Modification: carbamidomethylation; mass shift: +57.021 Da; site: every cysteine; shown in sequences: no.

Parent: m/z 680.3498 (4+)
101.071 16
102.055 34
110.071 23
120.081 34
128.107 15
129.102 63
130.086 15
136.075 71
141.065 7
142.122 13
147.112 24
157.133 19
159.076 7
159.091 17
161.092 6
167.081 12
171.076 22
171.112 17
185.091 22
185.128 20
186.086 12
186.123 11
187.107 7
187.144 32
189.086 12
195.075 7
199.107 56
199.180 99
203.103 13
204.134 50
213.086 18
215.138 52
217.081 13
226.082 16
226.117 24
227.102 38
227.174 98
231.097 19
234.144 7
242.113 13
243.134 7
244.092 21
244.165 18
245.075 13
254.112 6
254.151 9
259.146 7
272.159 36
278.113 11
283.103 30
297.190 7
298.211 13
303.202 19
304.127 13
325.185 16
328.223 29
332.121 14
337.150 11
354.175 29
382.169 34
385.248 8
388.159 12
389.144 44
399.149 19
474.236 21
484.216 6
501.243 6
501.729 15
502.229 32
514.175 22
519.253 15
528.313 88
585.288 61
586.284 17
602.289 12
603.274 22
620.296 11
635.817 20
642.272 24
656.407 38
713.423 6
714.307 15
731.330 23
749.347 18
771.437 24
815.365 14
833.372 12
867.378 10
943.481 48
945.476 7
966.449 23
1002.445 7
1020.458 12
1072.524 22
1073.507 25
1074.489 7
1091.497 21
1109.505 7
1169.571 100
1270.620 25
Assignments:
y1	147.11
y2	204.13
y3	303.20
y6	528.31
y7	656.41
y8	771.44
y10	943.48
y11	1072.52
y12	1169.57
y12^2	585.29
y13	1270.62
y13^2	635.82
b2	186.09
b5	519.25
b6	620.30
b7	749.35
b11	1109.51
y1-18	129.10
y1-17	130.09
y2-18	186.12
y2-17	187.11
b3-17	332.12
b4-18	388.16
b4-17	389.14
b5-18	501.24
b5-17	502.23
b6-18	602.29
b6-17	603.27
b7-18	731.33
b8-17	833.37
b10-18	1020.46
b11-18	1091.50
a1	101.07
internal PGA	226.12
internal GLT-18	254.15
internal GLT	272.16
internal GYG	278.11
internal AIL	298.21
internal PGAV	325.19
internal LIT	328.22
internal PEGD	399.15
internal PEGDD	514.18
internal PEGDDK	642.27
imm E	102.06
imm Y	136.08
Likeliest peptide: QGYGLTETTSAILITPEGDDKPGAVGK [99%]
PTMs: none; Chemical formula: C118H192N30O43; Calculated mass: 2717.3760 Da; Bond coverage: 15 of 26; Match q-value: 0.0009; Stretches of unproven order: Q1-G2, Y3-L5, T8-A11, G18-D19, P22-A24

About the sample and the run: The digesting enzyme was trypsin. Fragmentation: HCD; instrument: Q Exactive.